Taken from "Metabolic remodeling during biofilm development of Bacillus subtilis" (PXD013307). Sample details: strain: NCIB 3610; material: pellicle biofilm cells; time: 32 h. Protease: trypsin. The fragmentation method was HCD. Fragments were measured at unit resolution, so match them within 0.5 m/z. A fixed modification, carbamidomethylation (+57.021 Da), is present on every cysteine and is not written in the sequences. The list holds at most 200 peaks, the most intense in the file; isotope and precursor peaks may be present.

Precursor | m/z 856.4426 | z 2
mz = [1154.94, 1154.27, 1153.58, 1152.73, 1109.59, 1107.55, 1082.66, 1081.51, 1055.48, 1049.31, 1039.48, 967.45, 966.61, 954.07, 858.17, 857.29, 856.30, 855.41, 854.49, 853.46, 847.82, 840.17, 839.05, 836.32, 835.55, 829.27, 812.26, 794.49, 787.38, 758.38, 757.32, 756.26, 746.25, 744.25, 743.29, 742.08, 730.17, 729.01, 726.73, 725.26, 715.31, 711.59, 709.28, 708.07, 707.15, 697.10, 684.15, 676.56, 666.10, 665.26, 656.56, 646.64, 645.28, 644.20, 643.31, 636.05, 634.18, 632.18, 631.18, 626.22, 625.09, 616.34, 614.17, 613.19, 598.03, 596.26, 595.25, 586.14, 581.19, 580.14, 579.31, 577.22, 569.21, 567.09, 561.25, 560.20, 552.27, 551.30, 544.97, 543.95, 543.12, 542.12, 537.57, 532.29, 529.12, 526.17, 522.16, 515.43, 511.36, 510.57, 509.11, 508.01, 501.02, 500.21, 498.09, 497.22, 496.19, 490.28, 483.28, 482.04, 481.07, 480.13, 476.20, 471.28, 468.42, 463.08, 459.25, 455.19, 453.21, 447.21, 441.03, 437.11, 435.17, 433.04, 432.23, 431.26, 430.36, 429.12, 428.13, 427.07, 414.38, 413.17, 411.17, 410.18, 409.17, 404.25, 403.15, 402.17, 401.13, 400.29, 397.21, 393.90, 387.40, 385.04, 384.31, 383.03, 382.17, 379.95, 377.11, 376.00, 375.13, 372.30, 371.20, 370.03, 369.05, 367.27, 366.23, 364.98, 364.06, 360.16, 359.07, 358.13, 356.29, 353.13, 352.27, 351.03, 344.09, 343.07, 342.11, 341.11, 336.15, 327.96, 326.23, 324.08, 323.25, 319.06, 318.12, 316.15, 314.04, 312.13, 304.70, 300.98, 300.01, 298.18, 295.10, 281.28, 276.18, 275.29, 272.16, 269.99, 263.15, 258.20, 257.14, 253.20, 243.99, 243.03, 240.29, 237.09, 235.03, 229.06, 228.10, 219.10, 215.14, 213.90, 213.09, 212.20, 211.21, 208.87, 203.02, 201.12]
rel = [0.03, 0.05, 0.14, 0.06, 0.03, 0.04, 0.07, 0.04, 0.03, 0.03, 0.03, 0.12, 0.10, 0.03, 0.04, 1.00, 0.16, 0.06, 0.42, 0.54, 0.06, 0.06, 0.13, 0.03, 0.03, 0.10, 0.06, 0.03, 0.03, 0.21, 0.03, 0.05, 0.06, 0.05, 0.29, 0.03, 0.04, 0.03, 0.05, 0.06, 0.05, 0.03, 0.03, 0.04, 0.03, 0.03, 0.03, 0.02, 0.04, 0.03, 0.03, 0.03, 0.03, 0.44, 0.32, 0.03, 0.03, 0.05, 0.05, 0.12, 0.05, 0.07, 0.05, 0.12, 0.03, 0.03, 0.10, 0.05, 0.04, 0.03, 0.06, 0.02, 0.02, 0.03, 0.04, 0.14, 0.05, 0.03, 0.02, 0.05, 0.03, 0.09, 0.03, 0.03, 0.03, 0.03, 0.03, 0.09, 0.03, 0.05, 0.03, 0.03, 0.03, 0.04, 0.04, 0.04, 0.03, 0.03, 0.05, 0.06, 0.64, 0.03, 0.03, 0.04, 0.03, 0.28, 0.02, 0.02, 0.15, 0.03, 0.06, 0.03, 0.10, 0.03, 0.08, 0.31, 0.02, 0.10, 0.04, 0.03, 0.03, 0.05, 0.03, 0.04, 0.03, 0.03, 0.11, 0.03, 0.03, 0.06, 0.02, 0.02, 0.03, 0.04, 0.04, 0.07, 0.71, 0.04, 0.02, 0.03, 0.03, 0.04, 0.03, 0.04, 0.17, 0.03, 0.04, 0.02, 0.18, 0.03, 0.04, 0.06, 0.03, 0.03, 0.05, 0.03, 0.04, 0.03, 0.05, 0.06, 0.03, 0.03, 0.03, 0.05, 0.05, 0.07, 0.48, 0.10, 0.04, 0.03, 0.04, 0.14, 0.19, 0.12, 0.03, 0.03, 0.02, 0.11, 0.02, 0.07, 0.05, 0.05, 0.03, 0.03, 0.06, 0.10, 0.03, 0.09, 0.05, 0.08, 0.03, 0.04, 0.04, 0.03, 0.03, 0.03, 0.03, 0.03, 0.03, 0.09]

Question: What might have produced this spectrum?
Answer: DSDIEADIPLPDGVKK
How sure: 0.99

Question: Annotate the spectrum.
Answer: [(203.02, "b2"), (275.29, "y2"), (300.01, "b3-H2O"), (318.12, "b3"), (403.15, "a4"), (431.26, "y4"), (432.23, "y4 M+1"), (542.12, "b5-H2O"), (543.12, "b5-H2O M+1"), (560.20, "b5"), (561.25, "b5 M+1"), (613.19, "b6-H2O"), (614.17, "b6-H2O M+1"), (631.18, "b6"), (643.31, "y6"), (746.25, "b7"), (853.46, "y8"), (966.61, "y9"), (1152.73, "y11")]

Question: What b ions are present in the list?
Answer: b2, b3, b5, b6 and b7.